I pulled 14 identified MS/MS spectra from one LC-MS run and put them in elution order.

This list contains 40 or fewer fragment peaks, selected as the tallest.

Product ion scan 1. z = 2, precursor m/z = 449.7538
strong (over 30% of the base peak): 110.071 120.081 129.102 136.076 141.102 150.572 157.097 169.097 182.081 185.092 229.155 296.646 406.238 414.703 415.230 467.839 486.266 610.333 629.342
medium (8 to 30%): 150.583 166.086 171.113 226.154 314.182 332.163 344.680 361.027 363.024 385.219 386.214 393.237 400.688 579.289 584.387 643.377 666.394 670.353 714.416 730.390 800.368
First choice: SPAGGAKTPL
How sure: 0.90
Explained intensity: 19%
Assignments:
- 157.097: a2
- 185.092: b2
- 229.155: y2
- 406.238: y9(2+)
- 643.377: y7
- 670.353: b8
- 714.416: y8

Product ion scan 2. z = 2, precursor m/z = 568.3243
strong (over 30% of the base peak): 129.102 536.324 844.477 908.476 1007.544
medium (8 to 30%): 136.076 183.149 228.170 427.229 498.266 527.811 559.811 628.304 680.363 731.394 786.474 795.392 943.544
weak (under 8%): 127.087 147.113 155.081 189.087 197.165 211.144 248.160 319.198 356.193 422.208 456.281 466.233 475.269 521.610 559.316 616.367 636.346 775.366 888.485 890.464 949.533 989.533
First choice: KVLDTIM(+15.99)ATK
How sure: 0.99
Explained intensity: 77%
Assignments:
- 129.102: y1-H2O
- 147.113: y1
- 211.144: b2-NH3
- 228.170: b2
- 248.160: y2
- 319.198: y3
- 456.281: b4
- 466.233: y4
- 536.324: parent-CH4SO(2+)
- 559.316: parent-H2O(2+)
- 559.811: parent-NH3(2+)
- 616.367: y6-CH4SO
- 680.363: y6
- 731.394: y7-CH4SO
- 795.392: y7
- 844.477: y8-CH4SO
- 888.485: b8
- 890.464: y8-H2O
- 908.476: y8
- 943.544: y9-CH4SO
- 989.533: b9
- 1007.544: y9

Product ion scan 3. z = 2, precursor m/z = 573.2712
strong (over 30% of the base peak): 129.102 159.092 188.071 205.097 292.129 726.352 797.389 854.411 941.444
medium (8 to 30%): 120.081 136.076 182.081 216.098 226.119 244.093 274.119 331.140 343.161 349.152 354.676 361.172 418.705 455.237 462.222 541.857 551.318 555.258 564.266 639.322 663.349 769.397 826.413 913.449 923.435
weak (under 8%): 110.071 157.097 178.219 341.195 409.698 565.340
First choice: SPRNPSSAGSW
How sure: 0.99
Explained intensity: 72%
Assignments:
- 157.097: a2
- 159.092: imm. W
- 205.097: y1
- 216.098: int. SAG
- 274.119: y2-H2O
- 292.129: y2
- 331.140: y3-H2O
- 341.195: b3
- 343.161: int. PSSA
- 349.152: y3
- 354.676: b7-H2O(2+)
- 418.705: b9-H2O(2+)
- 455.237: b4
- 462.222: b10-H2O(2+)
- 564.266: parent-H2O(2+)
- 639.322: b6
- 726.352: b7
- 769.397: a8
- 797.389: b8
- 826.413: a9
- 854.411: b9
- 913.449: a10
- 923.435: b10-H2O
- 941.444: b10

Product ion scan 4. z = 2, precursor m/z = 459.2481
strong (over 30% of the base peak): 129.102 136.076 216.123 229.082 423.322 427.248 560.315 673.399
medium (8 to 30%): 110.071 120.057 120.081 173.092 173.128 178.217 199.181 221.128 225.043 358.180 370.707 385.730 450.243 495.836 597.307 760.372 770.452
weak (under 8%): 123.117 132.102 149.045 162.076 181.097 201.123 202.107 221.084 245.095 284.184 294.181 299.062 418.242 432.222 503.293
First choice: M(+15.99)PLGGRASL
How sure: 0.99
Explained intensity: 37%
Assignments:
- 132.102: y1
- 181.097: b2-CH4SO
- 201.123: y2-H2O
- 245.095: b2
- 294.181: b3-CH4SO
- 358.180: b3
- 385.730: y8(2+)
- 427.248: parent-CH4SO(2+)
- 450.243: parent-H2O(2+)
- 503.293: y5
- 560.315: y6
- 673.399: y7
- 770.452: y8

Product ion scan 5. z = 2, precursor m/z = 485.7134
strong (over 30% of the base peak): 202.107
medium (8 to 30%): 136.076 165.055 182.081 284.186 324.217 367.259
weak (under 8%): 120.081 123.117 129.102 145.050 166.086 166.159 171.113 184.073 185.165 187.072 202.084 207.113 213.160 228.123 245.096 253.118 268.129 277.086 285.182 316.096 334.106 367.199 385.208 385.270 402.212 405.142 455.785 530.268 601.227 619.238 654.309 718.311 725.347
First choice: GEM(+15.99)PTSVAY
How sure: 0.99
Explained intensity: 20%
Assignments:
- 136.076: imm. Y
- 182.081: y1
- 187.072: b2
- 253.118: y2
- 316.096: b3-H2O
- 334.106: b3
- 601.227: b6-H2O
- 619.238: b6
- 654.309: b7-CH4SO
- 718.311: b7
- 725.347: b8-CH4SO

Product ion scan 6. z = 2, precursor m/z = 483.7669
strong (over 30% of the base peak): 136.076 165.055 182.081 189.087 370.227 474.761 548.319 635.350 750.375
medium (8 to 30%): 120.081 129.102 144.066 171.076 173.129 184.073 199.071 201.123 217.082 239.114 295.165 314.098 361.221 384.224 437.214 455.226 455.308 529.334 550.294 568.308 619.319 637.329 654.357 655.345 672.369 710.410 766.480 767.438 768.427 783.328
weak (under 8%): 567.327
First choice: QQKSISLY
How sure: 0.90
Explained intensity: 37%
Assignments:
- 136.076: imm. Y
- 182.081: y1
- 239.114: b2-H2O
- 295.165: y2
- 384.224: b7-H2O(2+)
- 455.226: b4-NH3
- 474.761: parent-H2O(2+)
- 567.327: b5-H2O
- 568.308: b5-NH3
- 654.357: b6-H2O
- 655.345: b6-NH3
- 672.369: b6
- 710.410: y6
- 767.438: b7-H2O
- 768.427: b7-NH3

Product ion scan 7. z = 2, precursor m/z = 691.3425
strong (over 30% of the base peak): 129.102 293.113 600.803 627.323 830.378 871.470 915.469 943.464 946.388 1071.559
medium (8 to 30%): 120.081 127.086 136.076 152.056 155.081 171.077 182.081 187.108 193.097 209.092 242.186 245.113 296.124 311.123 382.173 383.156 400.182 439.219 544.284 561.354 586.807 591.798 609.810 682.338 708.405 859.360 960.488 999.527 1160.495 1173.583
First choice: (-17.03)-QPSSQYRIKEY
How sure: 0.99
Explained intensity: 64%
Assignments:
- 136.076: imm. Y
- 182.081: y1
- 209.092: b2
- 242.186: int. IK
- 293.113: y2-H2O
- 296.124: b3
- 311.123: y2
- 383.156: b4
- 400.182: int. PSSQ
- 439.219: y3
- 561.354: int. YRIK
- 591.798: b10-H2O(2+)
- 600.803: b10(2+)
- 682.338: parent-H2O(2+)
- 708.405: y5
- 830.378: b7
- 871.470: y6
- 915.469: a8
- 943.464: b8
- 999.527: y7
- 1071.559: b9
- 1173.583: y9

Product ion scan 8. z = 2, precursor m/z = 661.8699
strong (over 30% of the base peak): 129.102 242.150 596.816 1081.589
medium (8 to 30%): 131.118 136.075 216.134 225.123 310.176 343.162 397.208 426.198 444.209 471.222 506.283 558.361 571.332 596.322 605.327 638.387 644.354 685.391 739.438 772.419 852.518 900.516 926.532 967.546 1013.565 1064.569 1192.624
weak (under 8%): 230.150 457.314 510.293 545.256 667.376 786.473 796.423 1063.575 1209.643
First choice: IQNDLTKLSKY
How sure: 0.99
Explained intensity: 73%
Assignments:
- 136.075: imm. Y
- 216.134: int. SK
- 225.123: b2-NH3
- 230.150: int. TK
- 242.150: b2
- 310.176: y2
- 343.162: int. NDL
- 397.208: y3
- 444.209: int. NDLT
- 457.314: int. KLSK
- 471.222: b4
- 510.293: y4
- 571.332: b10(2+)
- 596.322: y10-H2O(2+)
- 596.816: y10-NH3(2+)
- 605.327: y10(2+)
- 638.387: y5
- 739.438: y6
- 796.423: b7-NH3
- 852.518: y7
- 926.532: b8
- 967.546: y8
- 1013.565: b9
- 1063.575: y9-H2O
- 1064.569: y9-NH3
- 1081.589: y9
- 1192.624: y10-NH3
- 1209.643: y10

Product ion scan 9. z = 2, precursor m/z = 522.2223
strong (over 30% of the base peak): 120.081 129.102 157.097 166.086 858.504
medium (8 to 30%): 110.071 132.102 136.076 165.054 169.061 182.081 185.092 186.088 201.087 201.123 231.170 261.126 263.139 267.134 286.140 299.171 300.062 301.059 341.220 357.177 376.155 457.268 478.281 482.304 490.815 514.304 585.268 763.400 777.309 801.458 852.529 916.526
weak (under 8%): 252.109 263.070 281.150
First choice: GQIM(+15.99)DSETF
How sure: 0.99
Explained intensity: 34%
Assignments:
- 120.081: imm. F
- 166.086: y1
- 169.061: b2-NH3
- 186.088: b2
- 267.134: y2
- 299.171: b3
- 376.155: int. IM(+15.99)D
- 777.309: b7

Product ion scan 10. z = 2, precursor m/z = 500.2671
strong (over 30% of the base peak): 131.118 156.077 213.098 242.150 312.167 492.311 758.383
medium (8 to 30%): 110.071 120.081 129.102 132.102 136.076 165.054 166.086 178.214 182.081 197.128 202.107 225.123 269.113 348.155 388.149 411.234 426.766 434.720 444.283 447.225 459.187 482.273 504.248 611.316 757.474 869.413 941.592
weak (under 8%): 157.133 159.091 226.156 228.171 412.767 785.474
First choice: IQFEAVVGH
How sure: 0.99
Explained intensity: 60%
Assignments:
- 110.071: imm. H
- 120.081: imm. F
- 156.077: y1
- 213.098: y2
- 225.123: b2-NH3
- 242.150: b2
- 312.167: y3
- 348.155: int. FEA
- 411.234: y4
- 434.720: y8-H2O(2+)
- 447.225: int. FEAV
- 482.273: y5
- 611.316: y6
- 758.383: y7
- 869.413: y8-NH3

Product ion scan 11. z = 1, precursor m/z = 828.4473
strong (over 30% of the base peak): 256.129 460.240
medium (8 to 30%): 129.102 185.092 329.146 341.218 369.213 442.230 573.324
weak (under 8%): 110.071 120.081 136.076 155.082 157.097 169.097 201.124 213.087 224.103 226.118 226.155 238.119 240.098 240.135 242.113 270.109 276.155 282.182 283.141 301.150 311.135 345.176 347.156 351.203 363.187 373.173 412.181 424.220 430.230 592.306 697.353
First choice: SPALPSGSL
How sure: 0.99
Explained intensity: 79%
Assignments:
- 157.097: a2
- 169.097: int. PA
- 185.092: b2
- 201.124: y2-H2O
- 224.103: int. PSG-H2O
- 242.113: int. PSG
- 256.129: b3
- 276.155: y3
- 282.182: int. PAL
- 329.146: int. PSGS
- 341.218: a4
- 345.176: y4-H2O
- 351.203: b4-H2O
- 363.187: y4
- 369.213: b4
- 442.230: y5-H2O
- 460.240: y5
- 573.324: y6
- 592.306: b7-H2O
- 697.353: b8

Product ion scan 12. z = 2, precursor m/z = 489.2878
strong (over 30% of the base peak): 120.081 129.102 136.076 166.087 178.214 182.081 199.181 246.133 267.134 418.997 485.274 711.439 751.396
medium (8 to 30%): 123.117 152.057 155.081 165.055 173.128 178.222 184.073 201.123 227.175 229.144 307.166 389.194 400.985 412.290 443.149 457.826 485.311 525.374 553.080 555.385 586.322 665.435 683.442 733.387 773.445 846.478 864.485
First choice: ILKGIGETF
How sure: 0.99
Explained intensity: 43%
Assignments:
- 120.081: imm. F
- 166.087: y1
- 199.181: a2
- 227.175: b2
- 267.134: y2
- 412.290: b4
- 525.374: b5
- 683.442: a7
- 711.439: b7
- 733.387: y7-H2O
- 751.396: y7
- 846.478: y8-H2O
- 864.485: y8

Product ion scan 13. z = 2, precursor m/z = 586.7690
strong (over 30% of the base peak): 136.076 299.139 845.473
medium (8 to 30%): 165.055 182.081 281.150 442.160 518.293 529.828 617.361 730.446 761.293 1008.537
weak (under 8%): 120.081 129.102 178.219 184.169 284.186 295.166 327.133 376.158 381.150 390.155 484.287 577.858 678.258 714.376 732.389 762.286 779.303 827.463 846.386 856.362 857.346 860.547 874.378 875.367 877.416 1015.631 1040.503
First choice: WTEM(+15.99)NTIVY
How sure: 0.99
Explained intensity: 29%
Assignments:
- 136.076: imm. Y
- 182.081: y1
- 281.150: y2
- 678.258: b5
- 761.293: b6-H2O
- 762.286: b6-NH3
- 779.303: b6
- 874.378: b7-H2O
- 875.367: b7-NH3

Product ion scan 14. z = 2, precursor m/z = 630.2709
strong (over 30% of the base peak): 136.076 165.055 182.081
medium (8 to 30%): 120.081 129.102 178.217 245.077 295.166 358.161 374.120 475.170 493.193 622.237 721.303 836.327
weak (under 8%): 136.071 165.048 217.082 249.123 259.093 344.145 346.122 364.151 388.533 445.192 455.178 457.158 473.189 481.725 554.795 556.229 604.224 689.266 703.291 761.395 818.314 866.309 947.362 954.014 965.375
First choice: FTDEEVDELY
How sure: 0.99
Explained intensity: 73%
Assignments:
- 120.081: imm. F
- 136.076: imm. Y
- 182.081: y1
- 217.082: int. TD
- 245.077: int. DE
- 249.123: b2
- 259.093: int. EE
- 295.166: y2
- 344.145: int. EVD
- 346.122: int. TDE
- 358.161: int. EEV
- 364.151: b3
- 374.120: int. DEE
- 473.189: int. DEEV
- 475.170: int. TDEE
- 493.193: b4
- 604.224: b5-H2O
- 622.237: b5
- 703.291: b6-H2O
- 721.303: b6
- 818.314: b7-H2O
- 836.327: b7
- 947.362: b8-H2O
- 965.375: b8

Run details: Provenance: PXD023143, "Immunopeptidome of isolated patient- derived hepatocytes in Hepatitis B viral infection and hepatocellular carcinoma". In terms of species, the sample is from Homo sapiens. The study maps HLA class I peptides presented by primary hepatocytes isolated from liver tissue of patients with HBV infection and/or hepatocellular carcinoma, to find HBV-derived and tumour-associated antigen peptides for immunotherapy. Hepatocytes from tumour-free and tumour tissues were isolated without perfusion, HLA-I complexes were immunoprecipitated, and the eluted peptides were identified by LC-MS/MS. Was there a digestion step? No, the peptides were measured without protease treatment. The measurements used Orbitrap Fusion Lumos as the mass spectrometer and HCD for fragmentation.